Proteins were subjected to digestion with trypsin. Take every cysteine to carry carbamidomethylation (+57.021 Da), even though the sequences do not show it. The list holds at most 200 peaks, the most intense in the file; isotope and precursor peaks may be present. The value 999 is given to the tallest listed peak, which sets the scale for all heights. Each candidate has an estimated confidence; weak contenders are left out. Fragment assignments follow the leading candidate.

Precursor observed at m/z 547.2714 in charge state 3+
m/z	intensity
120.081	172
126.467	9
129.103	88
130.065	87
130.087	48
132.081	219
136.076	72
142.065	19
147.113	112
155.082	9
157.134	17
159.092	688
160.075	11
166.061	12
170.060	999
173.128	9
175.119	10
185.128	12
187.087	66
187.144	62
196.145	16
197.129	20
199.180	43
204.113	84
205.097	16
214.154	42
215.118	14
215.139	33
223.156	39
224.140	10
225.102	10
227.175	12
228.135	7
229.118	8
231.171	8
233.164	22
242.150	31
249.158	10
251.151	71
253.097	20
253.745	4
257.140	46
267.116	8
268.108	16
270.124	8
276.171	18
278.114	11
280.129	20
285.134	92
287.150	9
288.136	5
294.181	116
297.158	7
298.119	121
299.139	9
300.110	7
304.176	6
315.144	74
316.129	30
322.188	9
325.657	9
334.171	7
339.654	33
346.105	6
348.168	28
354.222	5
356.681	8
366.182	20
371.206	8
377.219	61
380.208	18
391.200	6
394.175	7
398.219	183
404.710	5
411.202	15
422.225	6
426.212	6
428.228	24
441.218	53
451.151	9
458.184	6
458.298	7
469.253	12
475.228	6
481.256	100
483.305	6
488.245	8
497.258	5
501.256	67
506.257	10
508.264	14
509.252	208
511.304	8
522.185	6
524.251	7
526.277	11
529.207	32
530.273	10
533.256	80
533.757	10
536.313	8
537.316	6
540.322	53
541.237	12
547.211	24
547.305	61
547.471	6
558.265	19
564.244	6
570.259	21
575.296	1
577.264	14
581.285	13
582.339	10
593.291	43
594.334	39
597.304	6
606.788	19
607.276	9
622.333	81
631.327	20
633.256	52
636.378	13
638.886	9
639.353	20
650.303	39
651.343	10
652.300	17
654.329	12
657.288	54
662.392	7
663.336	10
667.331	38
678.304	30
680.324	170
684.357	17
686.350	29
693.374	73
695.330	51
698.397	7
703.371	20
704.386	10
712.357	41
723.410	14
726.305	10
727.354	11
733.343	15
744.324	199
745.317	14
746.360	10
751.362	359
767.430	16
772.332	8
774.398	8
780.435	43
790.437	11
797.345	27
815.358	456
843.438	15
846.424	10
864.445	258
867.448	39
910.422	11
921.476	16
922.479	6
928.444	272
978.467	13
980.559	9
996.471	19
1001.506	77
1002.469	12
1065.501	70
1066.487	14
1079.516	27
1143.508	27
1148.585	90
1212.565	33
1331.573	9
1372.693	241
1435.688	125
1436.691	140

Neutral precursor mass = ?
1638.792 Da, found by subtracting 1.00728 from the m/z and multiplying the difference by 3.

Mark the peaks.
Imm-F (120.081), y1-H2O (129.103), y1-NH3 (130.087), y1 (147.113), Imm-W (159.092), y2-H2O (276.171), a2 (287.150), y2 (294.181), b2-NH3 (298.119), b2 (315.144), int HLA (322.188), b5-NH3++ (348.168), b5++ (356.681), y3-CH4SO (377.219), int IFH (398.219), b6-NH3++ (404.710), b3-NH3 (411.202), b3 (428.228), y3 (441.218), int SSEM[+15.9949] (451.151), int FHLA (469.253), y9-CH4SO++ (501.256), y4-CH4SO (506.257), int IFHL (511.304), y9-H2O++ (524.251), int QIFH (526.277), y9++ (533.256), y9++ iso1 (533.757), a4 (547.305), b4-NH3 (558.265), y4 (570.259), b4 (575.296), y5-CH4SO (593.291), y10++ (606.788), y11-CH4SO++ (631.327), y11-H2O++ (654.329), y5 (657.288), y11++ (663.336), y6-CH4SO (680.324), a5 (684.357), b5-NH3 (695.330), b5 (712.357), y6-H2O (726.305), y12++ (727.354), y6 (744.324), y7-CH4SO (751.362), y7-H2O (797.345), y7 (815.358), y8-CH4SO (864.445), y8 (928.444), y9-CH4SO (1001.506), y9 (1065.501), y10 (1212.565), y12-H2O (1435.688), y12-NH3 (1436.691)

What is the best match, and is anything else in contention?
WQIFHLASSEM[+15.9949]FK, probability 0.99

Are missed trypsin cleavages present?
None.